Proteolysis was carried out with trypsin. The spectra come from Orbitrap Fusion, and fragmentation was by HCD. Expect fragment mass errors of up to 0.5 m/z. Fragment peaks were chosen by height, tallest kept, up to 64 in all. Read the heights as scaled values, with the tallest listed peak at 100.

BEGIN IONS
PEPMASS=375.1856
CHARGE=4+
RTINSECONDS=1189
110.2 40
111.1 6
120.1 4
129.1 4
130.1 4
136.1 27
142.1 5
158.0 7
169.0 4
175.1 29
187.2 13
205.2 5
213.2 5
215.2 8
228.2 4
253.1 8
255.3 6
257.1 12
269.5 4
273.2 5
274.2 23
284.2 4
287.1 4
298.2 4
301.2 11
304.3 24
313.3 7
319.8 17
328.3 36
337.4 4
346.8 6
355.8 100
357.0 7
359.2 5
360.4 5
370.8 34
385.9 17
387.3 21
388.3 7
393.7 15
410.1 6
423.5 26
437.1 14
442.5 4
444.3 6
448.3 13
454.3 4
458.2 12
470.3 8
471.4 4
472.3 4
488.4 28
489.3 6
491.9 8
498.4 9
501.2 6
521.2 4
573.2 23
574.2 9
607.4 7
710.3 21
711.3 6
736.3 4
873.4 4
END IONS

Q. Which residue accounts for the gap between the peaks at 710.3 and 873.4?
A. A difference of 163.1 is observed; it matches tyrosine (Y), residue mass 163.1.

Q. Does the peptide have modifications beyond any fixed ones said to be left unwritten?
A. No, nothing to report.

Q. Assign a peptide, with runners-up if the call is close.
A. HDREGDYHTLVR
Match confidence: confident, 99%
Also possible: none close

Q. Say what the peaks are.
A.
175.1	y1
274.2	y2
387.3	y3
488.4	y4
253.1	b2
710.3	b6
355.8	b6^2
873.4	b7
437.1	b7^2
158.0	y1-NH3
257.1	y2-NH3
470.3	y4-H2O
607.4	y5-H2O
385.9	y6-H2O^2
521.2	b4-NH3
370.8	parent-H2O^4
110.2	H immonium
136.1	Y immonium
388.3	y3 isotope
489.3	y4 isotope
711.3	b6 isotope